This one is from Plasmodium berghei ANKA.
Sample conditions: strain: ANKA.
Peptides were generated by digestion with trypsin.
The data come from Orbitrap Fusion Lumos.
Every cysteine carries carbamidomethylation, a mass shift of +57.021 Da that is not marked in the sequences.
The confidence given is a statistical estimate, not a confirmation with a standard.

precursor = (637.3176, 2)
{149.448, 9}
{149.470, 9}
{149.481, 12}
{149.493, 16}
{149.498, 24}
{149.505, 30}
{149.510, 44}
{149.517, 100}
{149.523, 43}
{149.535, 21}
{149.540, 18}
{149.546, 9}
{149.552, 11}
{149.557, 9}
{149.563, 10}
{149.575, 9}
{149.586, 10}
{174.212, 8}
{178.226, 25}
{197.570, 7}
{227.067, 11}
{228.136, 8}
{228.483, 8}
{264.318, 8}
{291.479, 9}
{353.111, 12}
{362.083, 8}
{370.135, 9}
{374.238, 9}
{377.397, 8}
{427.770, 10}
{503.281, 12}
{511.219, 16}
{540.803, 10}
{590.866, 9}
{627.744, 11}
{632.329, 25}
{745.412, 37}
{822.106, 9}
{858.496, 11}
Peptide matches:
- EDGNILEEINK (high, 99%)
PTMs: none; Theoretical neutral mass: 1272.6198 Da; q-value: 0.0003; Source protein: Dynein heavy chain, putative (PBANKA_0925400, A0A509AM69); Position in protein: 1683-1693; Protein's organism: Plasmodium berghei; Order taken from the database: E1-N4, I9-K11
Matched peaks:
227.067 → b2-H2O
374.238 → y3
503.281 → y4
511.219 → b5-H2O
632.329 → y5
745.412 → y6
858.496 → y7